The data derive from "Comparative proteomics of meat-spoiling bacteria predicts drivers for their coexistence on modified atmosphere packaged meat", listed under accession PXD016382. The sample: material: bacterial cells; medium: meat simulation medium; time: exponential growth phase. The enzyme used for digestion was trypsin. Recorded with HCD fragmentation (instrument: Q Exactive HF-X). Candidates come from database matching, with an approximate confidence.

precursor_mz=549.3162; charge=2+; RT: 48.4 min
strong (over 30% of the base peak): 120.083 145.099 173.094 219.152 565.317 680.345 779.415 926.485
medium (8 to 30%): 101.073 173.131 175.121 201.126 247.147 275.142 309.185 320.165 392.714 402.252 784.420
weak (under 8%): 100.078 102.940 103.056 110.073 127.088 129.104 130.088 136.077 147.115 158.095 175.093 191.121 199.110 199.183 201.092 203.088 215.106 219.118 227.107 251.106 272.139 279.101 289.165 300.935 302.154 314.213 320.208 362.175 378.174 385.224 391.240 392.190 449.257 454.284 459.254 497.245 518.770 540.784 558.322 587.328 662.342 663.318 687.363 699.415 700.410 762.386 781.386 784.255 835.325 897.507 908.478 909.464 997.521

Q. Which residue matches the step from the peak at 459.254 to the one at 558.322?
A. Taking the difference yields 99.068, in agreement with valine (V), residue mass 99.068.

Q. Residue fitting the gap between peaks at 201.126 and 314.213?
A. Subtraction gives 113.087, which matches the residue mass of leucine or isoleucine (L/I) (113.084).

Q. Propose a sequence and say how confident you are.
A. SILPEVHFR (confidence 0.99)

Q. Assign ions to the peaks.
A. 175.121 (y1); 459.254 (y3); 558.322 (y4); 687.363 (y5); 784.420 (y6); 392.714 (y6(2+)); 897.507 (y7); 449.257 (y7(2+)); 201.126 (b2); 314.213 (b3); 158.095 (y1-NH3); 173.131 (a2); 110.073 (imm(H)); 120.083 (imm(F))
Probably co-isolated: TAFVDYLNR, charge 2, m/z 549.79; its peaks: 173.094 (b2); 289.165 (y2); 320.165 (b3); 402.252 (y3); 565.317 (y4); 680.345 (y5); 779.415 (y6); 926.485 (y7); 997.521 (y8)